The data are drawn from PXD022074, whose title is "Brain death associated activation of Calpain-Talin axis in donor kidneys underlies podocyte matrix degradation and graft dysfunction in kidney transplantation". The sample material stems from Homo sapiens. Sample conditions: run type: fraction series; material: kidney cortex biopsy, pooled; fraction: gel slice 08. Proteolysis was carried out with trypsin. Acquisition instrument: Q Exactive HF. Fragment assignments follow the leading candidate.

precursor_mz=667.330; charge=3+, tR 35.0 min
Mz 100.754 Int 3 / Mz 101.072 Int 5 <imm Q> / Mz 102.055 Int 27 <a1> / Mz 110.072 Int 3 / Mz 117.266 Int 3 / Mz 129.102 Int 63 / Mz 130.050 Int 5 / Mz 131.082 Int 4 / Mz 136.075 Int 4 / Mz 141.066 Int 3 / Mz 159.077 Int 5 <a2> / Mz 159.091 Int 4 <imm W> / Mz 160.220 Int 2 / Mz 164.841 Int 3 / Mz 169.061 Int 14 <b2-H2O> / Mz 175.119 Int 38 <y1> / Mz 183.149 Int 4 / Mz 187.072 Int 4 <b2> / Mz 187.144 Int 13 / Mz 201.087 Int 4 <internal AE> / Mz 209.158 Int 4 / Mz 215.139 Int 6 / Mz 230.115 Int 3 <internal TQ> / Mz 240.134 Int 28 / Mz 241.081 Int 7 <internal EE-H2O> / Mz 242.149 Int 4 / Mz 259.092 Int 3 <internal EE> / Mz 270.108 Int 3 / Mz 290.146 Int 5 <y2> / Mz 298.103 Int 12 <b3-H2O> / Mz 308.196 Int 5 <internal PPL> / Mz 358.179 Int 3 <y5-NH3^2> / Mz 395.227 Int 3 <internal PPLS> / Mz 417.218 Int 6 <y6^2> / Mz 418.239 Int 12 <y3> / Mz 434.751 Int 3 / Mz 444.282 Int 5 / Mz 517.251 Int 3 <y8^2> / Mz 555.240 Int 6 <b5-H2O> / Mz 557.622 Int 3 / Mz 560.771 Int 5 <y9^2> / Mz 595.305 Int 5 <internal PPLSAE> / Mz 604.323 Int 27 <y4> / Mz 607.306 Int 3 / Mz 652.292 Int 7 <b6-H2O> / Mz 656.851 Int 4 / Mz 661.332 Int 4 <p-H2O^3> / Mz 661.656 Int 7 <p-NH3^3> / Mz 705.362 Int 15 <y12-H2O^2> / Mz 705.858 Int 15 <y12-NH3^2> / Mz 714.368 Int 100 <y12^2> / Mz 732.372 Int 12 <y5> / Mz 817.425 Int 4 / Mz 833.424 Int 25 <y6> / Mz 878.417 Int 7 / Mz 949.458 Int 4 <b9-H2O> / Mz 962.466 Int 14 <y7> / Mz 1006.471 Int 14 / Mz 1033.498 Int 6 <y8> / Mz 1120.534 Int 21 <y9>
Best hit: EGEEKPPLSAETQWKDR (99%)
Formula: C86H134N24O31
Cleavages seen: 11 of 16
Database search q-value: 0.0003
Protein: Dimethylglycine dehydrogenase, mitochondrial (DMGDH, Q9UI17)
Organism: Homo sapiens
Neutral mass: 1998.968 Da